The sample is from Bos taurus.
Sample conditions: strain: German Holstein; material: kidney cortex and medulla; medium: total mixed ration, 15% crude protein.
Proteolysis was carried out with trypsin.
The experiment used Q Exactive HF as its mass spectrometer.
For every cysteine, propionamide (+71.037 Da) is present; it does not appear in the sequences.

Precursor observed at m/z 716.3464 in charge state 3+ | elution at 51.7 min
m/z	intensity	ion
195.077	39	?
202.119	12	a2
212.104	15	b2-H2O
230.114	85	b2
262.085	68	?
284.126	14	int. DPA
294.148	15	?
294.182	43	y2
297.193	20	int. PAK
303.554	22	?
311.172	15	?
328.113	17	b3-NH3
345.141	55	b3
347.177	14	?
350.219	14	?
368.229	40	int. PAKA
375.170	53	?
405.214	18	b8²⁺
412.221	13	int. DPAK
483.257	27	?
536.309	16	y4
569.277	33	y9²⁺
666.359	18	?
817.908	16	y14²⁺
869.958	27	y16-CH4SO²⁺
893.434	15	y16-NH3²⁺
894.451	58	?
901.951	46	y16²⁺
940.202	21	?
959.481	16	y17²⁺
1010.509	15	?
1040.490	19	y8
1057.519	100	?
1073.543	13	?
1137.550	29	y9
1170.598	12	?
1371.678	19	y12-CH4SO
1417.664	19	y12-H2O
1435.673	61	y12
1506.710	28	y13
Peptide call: TQDPAKAPNSPDM[Oxidation]LEIEFK - 99%
Modifications: oxidation on M13
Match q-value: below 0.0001
Neutral mass: 2146.017 Da